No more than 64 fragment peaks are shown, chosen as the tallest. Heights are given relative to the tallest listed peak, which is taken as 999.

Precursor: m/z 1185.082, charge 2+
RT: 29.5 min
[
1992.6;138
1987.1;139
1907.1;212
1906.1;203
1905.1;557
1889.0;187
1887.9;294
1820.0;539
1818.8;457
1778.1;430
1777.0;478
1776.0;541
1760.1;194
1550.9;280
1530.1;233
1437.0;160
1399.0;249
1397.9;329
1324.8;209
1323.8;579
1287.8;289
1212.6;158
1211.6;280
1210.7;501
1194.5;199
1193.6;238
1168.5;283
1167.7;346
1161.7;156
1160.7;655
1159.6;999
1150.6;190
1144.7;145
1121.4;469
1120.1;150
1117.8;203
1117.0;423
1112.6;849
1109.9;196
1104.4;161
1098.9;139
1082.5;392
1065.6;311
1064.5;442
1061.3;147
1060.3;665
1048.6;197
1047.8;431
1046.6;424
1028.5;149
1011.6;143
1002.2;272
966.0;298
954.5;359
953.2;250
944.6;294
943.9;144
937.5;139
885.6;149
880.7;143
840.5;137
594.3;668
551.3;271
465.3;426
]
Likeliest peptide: HLVDEPQNLIKQNC[+71.0371]DQFEK
Conf.: 75%
Interpreted peaks: 465.3 b4; 551.3 y4; 594.3 b5; 840.5 y6; 937.5 y7-17; 953.2 y15(2+); 954.5 y7; 1028.5 b9-18; 1046.6 b9; 1047.8 b17(2+); 1060.3 y17(2+); 1082.5 y8; 1117.0 y18(2+); 1159.6 b10; 1160.7 b10 isotope; 1193.6 y9-17; 1194.5 y9-17 isotope; 1210.7 y9; 1211.6 y9 isotope; 1287.8 b11; 1323.8 y10; 1324.8 y10 isotope; 1397.9 b12-18; 1399.0 b12-18 isotope; 1437.0 y11; 1550.9 y12; 1776.0 y14; 1777.0 y14 isotope; 1818.8 b15; 1887.9 y15-17; 1889.0 y15-17 isotope; 1905.1 y15; 1906.1 y15 isotope

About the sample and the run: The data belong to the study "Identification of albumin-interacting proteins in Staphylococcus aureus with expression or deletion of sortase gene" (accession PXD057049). The sample was sourced from Staphylococcus aureus. Proteins were cut into peptides with trypsin. The instrument in this experiment was LTQ Orbitrap Elite; ions were fragmented by CID. MS2 resolution: low (0.5 m/z tolerance).